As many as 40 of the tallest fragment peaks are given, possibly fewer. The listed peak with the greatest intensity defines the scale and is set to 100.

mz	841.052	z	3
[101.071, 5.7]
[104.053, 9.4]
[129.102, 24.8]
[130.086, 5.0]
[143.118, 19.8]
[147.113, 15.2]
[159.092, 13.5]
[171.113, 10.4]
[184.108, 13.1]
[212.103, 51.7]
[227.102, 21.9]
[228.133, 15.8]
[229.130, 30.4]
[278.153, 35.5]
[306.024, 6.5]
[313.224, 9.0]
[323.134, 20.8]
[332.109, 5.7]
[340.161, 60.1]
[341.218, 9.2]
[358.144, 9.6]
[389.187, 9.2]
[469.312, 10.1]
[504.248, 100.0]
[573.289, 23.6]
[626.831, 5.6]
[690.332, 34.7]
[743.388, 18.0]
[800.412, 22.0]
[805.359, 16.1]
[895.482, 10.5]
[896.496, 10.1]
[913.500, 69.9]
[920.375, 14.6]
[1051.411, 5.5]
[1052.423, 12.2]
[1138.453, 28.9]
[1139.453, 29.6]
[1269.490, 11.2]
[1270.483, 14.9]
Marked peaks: 147.113 = y1, 278.153 = y2, 504.248 = y4, 690.332 = y5, 805.359 = y6, 920.375 = y7, 1051.411 = y8, 1138.453 = y9, 1269.490 = y10, 171.113 = b2, 228.133 = b3, 341.218 = b4, 469.312 = b5, 800.412 = b8, 913.500 = b9, 626.831 = b12++, 129.102 = y1-H2O, 130.086 = y1-NH3, 389.187 = y3-H2O, 895.482 = b9-H2O, 143.118 = a2, 313.224 = a4, 184.108 = int(PN-CO), 212.103 = int(PN), 227.102 = int(PE), 332.109 = int(SDE), 340.161 = int(PNQ), 358.144 = int(PEM), 101.071 = immonium Q, 104.053 = immonium M, 159.092 = immonium W, 1139.453 = y9 isotope, 1270.483 = y10 isotope
Peptide: GLGLKSDELPNQMSMDDWPEMK, probability 99%
Elemental formula: C107H169N27O37S3 | Theoretical neutral mass: 2520.1335 Da | Cleavages seen: 15 of 21 | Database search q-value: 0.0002 | Measured neutral mass: 2520.134 Da | Order taken from the database: G1-L2, S6-E8, P10-Q12, P19-E20

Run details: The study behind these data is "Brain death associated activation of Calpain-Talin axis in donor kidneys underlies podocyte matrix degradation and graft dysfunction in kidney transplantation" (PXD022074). The sample derives from Homo sapiens. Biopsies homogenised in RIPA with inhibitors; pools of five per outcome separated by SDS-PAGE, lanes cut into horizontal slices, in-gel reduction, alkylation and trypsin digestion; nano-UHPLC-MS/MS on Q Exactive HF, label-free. Conditions of this sample: run type: fraction series; material: kidney cortex biopsy, pooled; fraction: gel slice 15. Enzyme: trypsin. The mass spectrometer was Q Exactive HF.